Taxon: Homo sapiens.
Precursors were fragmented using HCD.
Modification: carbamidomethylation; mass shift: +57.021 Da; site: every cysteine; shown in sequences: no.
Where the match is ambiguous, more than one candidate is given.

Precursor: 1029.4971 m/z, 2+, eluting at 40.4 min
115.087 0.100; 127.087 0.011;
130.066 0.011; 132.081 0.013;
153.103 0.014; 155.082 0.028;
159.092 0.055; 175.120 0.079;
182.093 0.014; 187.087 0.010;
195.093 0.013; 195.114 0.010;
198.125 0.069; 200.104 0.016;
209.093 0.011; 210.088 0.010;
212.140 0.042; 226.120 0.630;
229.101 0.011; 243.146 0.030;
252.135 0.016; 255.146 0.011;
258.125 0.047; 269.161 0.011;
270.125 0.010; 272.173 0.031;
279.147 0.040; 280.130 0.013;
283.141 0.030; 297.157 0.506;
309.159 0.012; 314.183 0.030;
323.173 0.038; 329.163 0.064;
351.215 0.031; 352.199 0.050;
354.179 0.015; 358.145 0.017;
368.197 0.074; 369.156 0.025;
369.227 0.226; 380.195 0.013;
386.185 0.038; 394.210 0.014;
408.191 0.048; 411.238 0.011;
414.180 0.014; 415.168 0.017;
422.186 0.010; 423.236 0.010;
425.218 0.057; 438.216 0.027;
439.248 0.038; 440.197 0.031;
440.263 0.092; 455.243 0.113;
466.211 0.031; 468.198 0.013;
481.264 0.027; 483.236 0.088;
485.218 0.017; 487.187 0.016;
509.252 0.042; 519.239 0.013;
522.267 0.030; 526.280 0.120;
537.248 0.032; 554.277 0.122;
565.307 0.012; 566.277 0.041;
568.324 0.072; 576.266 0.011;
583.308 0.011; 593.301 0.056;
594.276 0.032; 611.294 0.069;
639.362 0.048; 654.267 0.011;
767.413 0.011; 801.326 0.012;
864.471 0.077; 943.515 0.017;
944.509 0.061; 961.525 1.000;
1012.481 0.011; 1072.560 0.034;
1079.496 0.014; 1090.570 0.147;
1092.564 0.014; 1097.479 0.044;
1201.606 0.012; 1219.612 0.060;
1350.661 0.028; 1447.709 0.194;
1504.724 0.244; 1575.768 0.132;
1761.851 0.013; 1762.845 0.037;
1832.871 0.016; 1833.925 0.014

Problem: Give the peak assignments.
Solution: 175.120 y1 +R | 272.173 y2 +P | 369.227 y3 +P | 440.263 y4 +A | 568.324 y5 +Q | 639.362 y6 +A | 767.413 y7 +Q | 864.471 y8 +P | 961.525 y9 +P | 481.264 y9++ | 1090.570 y10 +E | 1219.612 y11 +E | 1350.661 y12 +M | 1447.709 y13 +P | 1504.724 y14 +G | 1575.768 y15 +A | 1761.851 y16 +W | 1832.871 y17 +A | 226.120 b2 +PQ | 297.157 b3 +A | 483.236 b4 +W | 554.277 b5 +A | 611.294 b6 +G | 1097.479 b10 | 255.146 y2-NH3 | 351.215 y3-H2O | 352.199 y3-NH3 | 423.236 y4-NH3 | 944.509 y9-NH3 | 1072.560 y10-H2O | 1201.606 y11-H2O | 209.093 b2-NH3 | 279.147 b3-H2O | 280.130 b3-NH3 | 466.211 b4-NH3 | 537.248 b5-NH3 | 594.276 b6-NH3 | 198.125 a2 | 269.161 a3 | 455.243 a4 | 526.280 a5 | 127.087 internal GP-CO | 155.082 internal GP | 195.114 internal PP | 200.104 internal QA | 229.101 internal PM | 258.125 internal AW | 323.173 internal PPQ | 329.163 internal AWA | 358.145 internal PME | 368.197 internal AQAP | 386.185 internal QAW | 394.210 internal PPQA | 415.168 internal GPME | 425.218 internal PQAQ | 487.187 internal PMEE | 522.267 internal PPQAQ | 159.092 immonium W

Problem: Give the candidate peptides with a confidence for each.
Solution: PQAWAGPMEEPPQAQAPPR (confidence 99%)

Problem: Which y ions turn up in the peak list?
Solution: y1, y2, y3, y4, y5, y6, y7, y8, y9, y10, y11, y12, y13, y14, y15, y16 and y17.

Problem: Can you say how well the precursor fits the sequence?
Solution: That is an error of +0.4 ppm, since the calculated m/z is 1029.4967.

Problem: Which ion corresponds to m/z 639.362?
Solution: Peak at m/z 639.362, assigned y6: the last 6 residues (AQAPPR), charge 1+.

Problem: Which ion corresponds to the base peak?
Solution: Identity of m/z 961.525: y9 - the last 9 residues (PPQAQAPPR), charge 1+.